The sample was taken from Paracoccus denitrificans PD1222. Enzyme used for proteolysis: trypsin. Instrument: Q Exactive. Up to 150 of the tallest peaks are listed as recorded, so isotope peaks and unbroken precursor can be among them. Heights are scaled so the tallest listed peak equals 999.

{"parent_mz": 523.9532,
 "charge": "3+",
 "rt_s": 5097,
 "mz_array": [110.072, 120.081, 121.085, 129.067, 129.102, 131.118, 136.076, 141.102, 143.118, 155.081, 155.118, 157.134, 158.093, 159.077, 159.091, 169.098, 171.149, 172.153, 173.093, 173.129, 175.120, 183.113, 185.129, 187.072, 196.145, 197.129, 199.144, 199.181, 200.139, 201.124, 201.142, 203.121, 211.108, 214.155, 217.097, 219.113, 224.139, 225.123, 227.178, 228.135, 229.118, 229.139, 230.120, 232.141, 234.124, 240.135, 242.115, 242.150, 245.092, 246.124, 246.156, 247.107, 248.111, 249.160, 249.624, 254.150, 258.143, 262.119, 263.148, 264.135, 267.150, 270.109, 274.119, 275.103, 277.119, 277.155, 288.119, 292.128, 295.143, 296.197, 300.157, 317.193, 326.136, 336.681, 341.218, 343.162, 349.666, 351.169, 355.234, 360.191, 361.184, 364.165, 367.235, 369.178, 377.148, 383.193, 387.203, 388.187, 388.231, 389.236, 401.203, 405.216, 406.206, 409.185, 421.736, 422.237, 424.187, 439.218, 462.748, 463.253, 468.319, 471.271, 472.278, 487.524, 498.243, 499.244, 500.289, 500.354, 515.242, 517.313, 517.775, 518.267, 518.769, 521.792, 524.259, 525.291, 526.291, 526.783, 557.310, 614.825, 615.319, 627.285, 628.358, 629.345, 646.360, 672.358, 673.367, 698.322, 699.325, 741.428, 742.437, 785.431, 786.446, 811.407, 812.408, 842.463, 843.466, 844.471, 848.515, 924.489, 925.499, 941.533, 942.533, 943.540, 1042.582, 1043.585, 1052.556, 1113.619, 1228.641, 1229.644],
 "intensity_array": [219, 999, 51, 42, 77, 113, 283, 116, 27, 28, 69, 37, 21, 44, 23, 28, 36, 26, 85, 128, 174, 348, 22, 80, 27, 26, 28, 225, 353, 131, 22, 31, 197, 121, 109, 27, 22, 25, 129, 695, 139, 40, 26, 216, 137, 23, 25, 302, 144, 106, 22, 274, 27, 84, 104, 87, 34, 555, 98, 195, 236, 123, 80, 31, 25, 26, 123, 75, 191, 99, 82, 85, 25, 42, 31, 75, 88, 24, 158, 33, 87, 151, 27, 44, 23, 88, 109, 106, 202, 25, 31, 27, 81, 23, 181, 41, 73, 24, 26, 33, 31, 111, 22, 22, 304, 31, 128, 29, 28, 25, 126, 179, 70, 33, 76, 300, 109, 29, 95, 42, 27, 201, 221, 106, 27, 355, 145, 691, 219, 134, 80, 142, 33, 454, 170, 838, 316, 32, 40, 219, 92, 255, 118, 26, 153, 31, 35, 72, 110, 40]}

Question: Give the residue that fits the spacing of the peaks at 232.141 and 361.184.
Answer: A gap of 129.043 fits glutamate (E), residue mass 129.043.

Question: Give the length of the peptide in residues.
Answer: Residue count: 13.

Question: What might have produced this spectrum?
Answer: QYLLQIIAEHEGR
Match confidence: 99%

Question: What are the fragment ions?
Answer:
175.120	y1
232.141	y2
361.184	y3
498.243	y4
249.624	y4^2+
627.285	y5
698.322	y6
349.666	y6^2+
811.407	y7
406.206	y7^2+
924.489	y8
462.748	y8^2+
1052.556	y9
526.783	y9^2+
292.128	b2
405.216	b3
646.360	b5
158.093	y1-NH3
517.775	y9-H2O^2+
274.119	b2-H2O
275.103	b2-NH3
387.203	b3-H2O
388.187	b3-NH3
500.289	b4-H2O
741.428	b6-H2O
264.135	a2
355.234	internal-LLQ
468.319	internal-LLQI
110.072	imm. H
136.076	imm. Y
499.244	y4 M+1
699.325	y6 M+1
742.437	b6-H2O M+1
812.408	y7 M+1
925.499	y8 M+1

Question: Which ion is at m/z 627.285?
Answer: That peak, m/z 627.285, is y5: the last 5 residues (EHEGR), charge 1+.

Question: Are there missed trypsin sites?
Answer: None.